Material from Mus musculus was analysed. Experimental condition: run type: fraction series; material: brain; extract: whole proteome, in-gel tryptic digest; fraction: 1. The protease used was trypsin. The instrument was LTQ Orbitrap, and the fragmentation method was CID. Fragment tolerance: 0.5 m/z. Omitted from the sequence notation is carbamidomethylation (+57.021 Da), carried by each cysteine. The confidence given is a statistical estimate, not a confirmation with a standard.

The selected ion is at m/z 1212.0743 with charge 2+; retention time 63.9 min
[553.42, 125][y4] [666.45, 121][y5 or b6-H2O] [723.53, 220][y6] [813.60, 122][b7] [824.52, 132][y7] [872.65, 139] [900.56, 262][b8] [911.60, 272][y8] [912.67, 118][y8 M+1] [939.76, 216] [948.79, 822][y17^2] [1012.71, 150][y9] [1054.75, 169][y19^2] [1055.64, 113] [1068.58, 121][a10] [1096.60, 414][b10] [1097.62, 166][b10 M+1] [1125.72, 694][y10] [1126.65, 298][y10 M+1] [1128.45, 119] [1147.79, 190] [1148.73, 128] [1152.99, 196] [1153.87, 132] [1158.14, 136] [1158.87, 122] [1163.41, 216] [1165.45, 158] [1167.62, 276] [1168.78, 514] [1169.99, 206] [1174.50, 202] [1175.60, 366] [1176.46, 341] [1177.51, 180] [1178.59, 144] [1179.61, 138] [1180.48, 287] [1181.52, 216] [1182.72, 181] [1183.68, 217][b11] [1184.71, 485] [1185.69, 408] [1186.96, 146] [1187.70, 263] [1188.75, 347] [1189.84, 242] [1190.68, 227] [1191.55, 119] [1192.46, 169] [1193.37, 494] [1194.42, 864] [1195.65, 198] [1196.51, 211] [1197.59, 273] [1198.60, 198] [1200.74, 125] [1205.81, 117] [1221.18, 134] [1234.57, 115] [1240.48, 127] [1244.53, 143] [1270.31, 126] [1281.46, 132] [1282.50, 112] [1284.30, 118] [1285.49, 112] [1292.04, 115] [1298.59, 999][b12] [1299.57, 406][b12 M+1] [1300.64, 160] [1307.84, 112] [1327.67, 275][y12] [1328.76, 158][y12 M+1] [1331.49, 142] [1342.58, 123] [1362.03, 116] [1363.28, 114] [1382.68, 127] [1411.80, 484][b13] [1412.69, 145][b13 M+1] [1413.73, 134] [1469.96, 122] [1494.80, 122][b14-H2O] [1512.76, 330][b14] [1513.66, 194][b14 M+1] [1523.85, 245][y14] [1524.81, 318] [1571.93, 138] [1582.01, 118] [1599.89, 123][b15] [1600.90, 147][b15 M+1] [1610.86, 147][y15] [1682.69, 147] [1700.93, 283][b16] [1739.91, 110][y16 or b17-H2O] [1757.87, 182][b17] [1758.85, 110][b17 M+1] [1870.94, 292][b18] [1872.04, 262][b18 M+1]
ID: [Gln->pyro-Glu]-QGFPDRESPVSDLTSTGLYQDK
Conf.: firm
Chemical formula: C105H159N27O39
Error: +2.1 ppm
Cleavages seen: 13 of 21
Order taken from the database: Q1-F3, P4-D5, R6-E7, P9-V10, Y19-K22